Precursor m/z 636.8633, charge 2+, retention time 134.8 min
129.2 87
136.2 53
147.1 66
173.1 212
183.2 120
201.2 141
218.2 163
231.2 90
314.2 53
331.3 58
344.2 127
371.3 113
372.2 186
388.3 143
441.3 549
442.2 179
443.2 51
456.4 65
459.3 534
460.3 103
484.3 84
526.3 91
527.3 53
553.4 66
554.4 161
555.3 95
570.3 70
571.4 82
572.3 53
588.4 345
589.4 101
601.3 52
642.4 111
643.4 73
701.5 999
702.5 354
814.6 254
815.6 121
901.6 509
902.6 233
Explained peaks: 129.2 [y1-H2O]; 147.1 [y1]; 201.2 [y2-NH3]; 218.2 [y2]; 231.2 [a2]; 314.2 [y3-NH3]; 331.3 [y3]; 344.2 [a3]; 371.3 [y4-NH3]; 372.2 [b3]; 388.3 [y4]; 441.3 [b4-H2O or y5-H2O]; 459.3 [y5 or b4]; 554.4 [b5-H2O]; 570.3 [y6-H2O]; 571.4 [y6-NH3]; 588.4 [y6]; 589.4 [y6 isotope]; 701.5 [y7]; 702.5 [y7 isotope]; 814.6 [y8]; 815.6 [y8 isotope]; 901.6 [y9]; 902.6 [y9 isotope]
Top candidate: [Gln->pyro-Glu]-QFISILEAGIAK [0.99]
PTMs: cyclisation to pyroglutamate on the N-terminus
Formula: C60H97N13O17
Calculated mass: 1271.7125 Da
Precursor mass error: -0.4 ppm
Bond coverage: 8 of 11
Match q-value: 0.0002
Measured neutral mass: 1271.712 Da
Residues the ladder does not order: Q1-I3, E7-A8

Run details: Digested with trypsin. How were the spectra acquired? On Orbitrap Fusion, using HCD. Expect fragment mass errors of up to 0.5 m/z.